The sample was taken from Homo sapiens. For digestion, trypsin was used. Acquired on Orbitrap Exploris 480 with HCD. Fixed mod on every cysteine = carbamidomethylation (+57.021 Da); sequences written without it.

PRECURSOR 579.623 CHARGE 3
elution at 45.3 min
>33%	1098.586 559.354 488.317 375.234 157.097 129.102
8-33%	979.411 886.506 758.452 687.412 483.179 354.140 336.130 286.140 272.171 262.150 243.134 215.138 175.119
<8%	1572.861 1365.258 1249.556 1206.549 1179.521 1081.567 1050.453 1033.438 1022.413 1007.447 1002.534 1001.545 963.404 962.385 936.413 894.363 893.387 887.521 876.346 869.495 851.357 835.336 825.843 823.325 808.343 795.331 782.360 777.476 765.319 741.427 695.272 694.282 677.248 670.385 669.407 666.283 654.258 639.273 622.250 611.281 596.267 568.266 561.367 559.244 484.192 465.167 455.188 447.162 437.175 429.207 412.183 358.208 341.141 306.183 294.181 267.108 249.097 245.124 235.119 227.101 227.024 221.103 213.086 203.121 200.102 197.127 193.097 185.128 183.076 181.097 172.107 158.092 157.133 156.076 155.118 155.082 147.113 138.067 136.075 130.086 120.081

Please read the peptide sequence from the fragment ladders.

Given a precursor m/z of 579.623 and a charge of 3+, the neutral mass equals 1735.847 Da.

The y series goes from the C-terminus, and its starting value is water plus a proton (19.018):
y1 175.119: +156.101 = R
y2 262.150: +87.031 = S
y3 375.234: +113.084 = L/I
y4 488.317: +113.083 = L/I
y5 559.354: +71.037 = A
y6 687.412: +128.058 = Q
y7 758.452: +71.040 = A
y8 886.506: +128.054 = Q
y9 1001.545: +115.039 = D
y10 1098.586: +97.041 = P
The gap from the last y ion to the whole peptide (MH+) is 638.27, which corresponds to a gap, not read here

The b-ion series, read from the N-terminus, with a start of 1.007 (one proton):
b 157.097: +156.090 = tentatively R, or G + V, order unknown
b 286.140: +129.043 = E
b 639.273: +353.133 = a gap, not read here
b 851.357: +212.084 = tentatively D + P, order unknown
b 979.411: +128.054 = Q
b 1050.453: +71.042 = A
b 1249.556: +199.103 = tentatively A + Q, order unknown

That gives [156.090 Da]E[353.133 Da]PDQAQALLSR; these steps do not settle the rest. Read L as L or I.

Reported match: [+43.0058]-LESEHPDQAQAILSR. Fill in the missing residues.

Gap 156.090 -> [+43.0058]-L (156.090)
Gap 353.133 -> SEH (353.134)
Calculated mass 1735.849 Da; observed 1735.847 Da.

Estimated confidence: fairly confident, 90%
Fragment assignments: a1 129.102; b1 157.097; int AI-28 157.133; y1-17 158.092; int QA-28 172.107; y1 175.119; int AI 185.128; int QA 200.102; int PD 213.086; int HP 235.119; y2-17 245.124; int EH-18 249.097; y2 262.150; int EH 267.108; b2 286.140; int SEH-18 336.130; int SEH 354.140; y3-17 358.208; y3 375.234; int PDQA 412.183; y4 488.317; y5 559.354; a5 611.281; b5 639.273; y6-18 669.407; y6-17 670.385; y6 687.412; y7-17 741.427; y7 758.452; b7 851.357; y8-17 869.495; y8 886.506; b8-17 962.385; b8 979.411; y9 1001.545; b9 1050.453; y10-17 1081.567; y10 1098.586; b11 1249.556